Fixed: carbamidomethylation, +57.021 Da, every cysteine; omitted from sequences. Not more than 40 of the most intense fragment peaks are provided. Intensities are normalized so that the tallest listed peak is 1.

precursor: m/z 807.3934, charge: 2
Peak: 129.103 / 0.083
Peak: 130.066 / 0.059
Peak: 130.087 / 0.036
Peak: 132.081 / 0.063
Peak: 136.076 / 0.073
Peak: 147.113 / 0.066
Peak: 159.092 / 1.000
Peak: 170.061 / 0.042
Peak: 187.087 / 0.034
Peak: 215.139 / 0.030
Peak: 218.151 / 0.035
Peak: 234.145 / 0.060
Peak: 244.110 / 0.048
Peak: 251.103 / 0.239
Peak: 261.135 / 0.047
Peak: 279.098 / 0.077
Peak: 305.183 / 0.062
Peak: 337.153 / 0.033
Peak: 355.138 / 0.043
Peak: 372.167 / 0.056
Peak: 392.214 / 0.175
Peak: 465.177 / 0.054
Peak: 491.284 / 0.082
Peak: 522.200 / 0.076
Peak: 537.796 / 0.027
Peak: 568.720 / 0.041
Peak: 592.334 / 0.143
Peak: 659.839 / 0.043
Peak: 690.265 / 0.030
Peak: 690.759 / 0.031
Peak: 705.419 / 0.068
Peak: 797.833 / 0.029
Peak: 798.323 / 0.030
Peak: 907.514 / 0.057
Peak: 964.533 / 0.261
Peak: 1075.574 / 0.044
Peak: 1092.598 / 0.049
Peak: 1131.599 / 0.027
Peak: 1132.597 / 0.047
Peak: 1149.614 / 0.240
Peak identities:
m/z 147.113: y1
m/z 218.151: y2
m/z 305.183: y3
m/z 392.214: y4
m/z 491.284: y5
m/z 592.334: y6
m/z 705.419: y7
m/z 907.514: y9
m/z 964.533: y10
m/z 1092.598: y11
m/z 1149.614: y12
m/z 279.098: b2
m/z 465.177: b3
m/z 522.200: b4
m/z 129.103: y1-H2O
m/z 130.087: y1-NH3
m/z 1075.574: y11-NH3
m/z 537.796: y11-H2O++
m/z 1131.599: y12-H2O
m/z 1132.597: y12-NH3
m/z 659.839: y13-NH3++
m/z 251.103: a2
m/z 215.139: internal TI
m/z 244.110: internal WG
m/z 372.167: internal WGQ
m/z 136.076: Y immonium
m/z 159.092: W immonium
Best hit: DYWGQGTTITVSSAK
Assignment confidence: 50%
Alternative assignments: DYWGQGTTLTVSSAK 50%

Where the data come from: The proteins underwent trypsin digestion. Mass spectrometer Q Exactive HF, fragmentation HCD.